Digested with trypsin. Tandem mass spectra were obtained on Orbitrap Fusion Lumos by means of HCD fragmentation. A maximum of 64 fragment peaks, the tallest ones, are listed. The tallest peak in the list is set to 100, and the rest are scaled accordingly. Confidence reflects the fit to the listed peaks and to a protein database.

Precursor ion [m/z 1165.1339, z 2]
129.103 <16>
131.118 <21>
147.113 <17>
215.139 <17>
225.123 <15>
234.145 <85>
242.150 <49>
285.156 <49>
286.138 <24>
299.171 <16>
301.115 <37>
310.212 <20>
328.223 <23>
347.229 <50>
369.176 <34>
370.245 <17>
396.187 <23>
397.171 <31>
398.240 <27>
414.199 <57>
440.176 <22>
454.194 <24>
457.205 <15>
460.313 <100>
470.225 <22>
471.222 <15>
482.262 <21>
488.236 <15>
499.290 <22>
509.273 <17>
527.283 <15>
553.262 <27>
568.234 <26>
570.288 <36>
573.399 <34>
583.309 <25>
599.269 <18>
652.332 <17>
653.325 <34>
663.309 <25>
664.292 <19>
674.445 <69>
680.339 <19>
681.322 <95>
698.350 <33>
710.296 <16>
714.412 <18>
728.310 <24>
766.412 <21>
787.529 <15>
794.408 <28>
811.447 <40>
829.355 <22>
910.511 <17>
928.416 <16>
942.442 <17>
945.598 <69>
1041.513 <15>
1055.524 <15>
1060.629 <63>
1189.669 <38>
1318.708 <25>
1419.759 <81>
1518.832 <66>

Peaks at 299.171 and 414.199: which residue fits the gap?
Gap of 115.028 observed, consistent with residue mass 115.027 for aspartate (D).

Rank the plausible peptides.
LQGDLGNIVTEEN[+0.9840]GTITILISK
Assignment confidence: almost certain

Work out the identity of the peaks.
129.103 y_1-H2O, 147.113 y_1, 215.139 int. TI, 225.123 b_2-NH3, 234.145 y_2, 242.150 b_2, 285.156 int. LGN, 286.138 int. GDL, 299.171 b_3, 301.115 int. QGD, 310.212 int. ITI-H2O, 328.223 int. ITI, 347.229 y_3, 396.187 b_4-H2O, 397.171 b_4-NH3, 398.240 int. LGNI, 414.199 b_4, 460.313 y_4, 499.290 a_5, 509.273 b_5-H2O, 527.283 b_5, 573.399 y_5, 674.445 y_6, 680.339 b_7-H2O, 681.322 b_7-NH3, 698.350 b_7, 787.529 y_7, 794.408 b_8-NH3, 945.598 y_9, 1060.629 y_10, 1189.669 y_11, 1318.708 y_12, 1419.759 y_13, 1518.832 y_14

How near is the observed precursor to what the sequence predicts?
Expected m/z 1165.1285; deviation +4.6 ppm.

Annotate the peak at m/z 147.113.
m/z 147.113 = y_1; the last residue (K), charge 1+.

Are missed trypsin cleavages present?
No missed cleavages.

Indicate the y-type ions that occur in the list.
y1, y2, y3, y4, y5, y6, y7, y9, y10, y11, y12, y13 and y14.